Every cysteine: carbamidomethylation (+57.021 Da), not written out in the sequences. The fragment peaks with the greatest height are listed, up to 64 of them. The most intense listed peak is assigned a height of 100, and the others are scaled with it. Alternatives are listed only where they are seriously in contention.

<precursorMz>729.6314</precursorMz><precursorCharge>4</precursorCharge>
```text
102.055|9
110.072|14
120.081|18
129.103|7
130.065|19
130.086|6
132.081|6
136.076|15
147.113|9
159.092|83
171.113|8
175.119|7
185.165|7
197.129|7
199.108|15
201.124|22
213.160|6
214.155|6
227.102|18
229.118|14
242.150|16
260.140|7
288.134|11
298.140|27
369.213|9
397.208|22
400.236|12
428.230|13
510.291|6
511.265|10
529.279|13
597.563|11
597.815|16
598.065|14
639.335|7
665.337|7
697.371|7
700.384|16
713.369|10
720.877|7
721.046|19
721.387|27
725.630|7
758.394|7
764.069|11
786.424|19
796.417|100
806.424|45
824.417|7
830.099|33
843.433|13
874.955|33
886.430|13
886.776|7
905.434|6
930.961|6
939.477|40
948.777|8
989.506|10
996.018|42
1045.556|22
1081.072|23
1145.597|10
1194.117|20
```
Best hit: AGLWTPEAVIEHPDAVRQLHMEFLR
Estimated confidence: 99%
PTMs: none | Elemental formula: C132H203N37O36S | Theoretical neutral mass: 2914.4912 Da | Error: +1.8 ppm | Intensity explained: 72% | Protein match: S-methylmethionine--homocysteine S-methyltransferase BHMT2 (BHMT2, Q9H2M3) | Protein positions: 41-65 | Order taken from the database: A1-L3, P13-D14, A15-L24
Interpreted peaks:
- 102.055: immonium E
- 110.072: immonium H
- 120.081: immonium F
- 159.092: immonium W
- 171.113: internal-GL
- 175.119: y1
- 185.165: internal-VI-28
- 199.108: internal-TP
- 213.160: internal-VI
- 214.155: a3
- 227.102: internal-PE
- 242.150: b3
- 260.140: internal-WT-28
- 288.134: internal-WT
- 298.140: internal-PEA
- 397.208: internal-PEAV
- 400.236: a4
- 428.230: b4
- 510.291: internal-PEAVI
- 511.265: b5-18
- 529.279: b5
- 639.335: internal-PEAVIE
- 697.371: y17(3+)
- 700.384: y11(2+)
- 721.046: y18(3+)
- 764.069: y19(3+)
- 796.417: y20(3+)
- 806.424: y13(2+)
- 830.099: y21(3+)
- 874.955: y14(2+)
- 930.961: y15-17(2+)
- 939.477: y15(2+)
- 996.018: y16(2+)
- 1045.556: y17(2+)
- 1081.072: y18(2+)
- 1145.597: y19(2+)
- 1194.117: y20(2+)

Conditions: The sample is from Homo sapiens. The peptides come from proteins digested with trypsin. How were the ions fragmented? By HCD.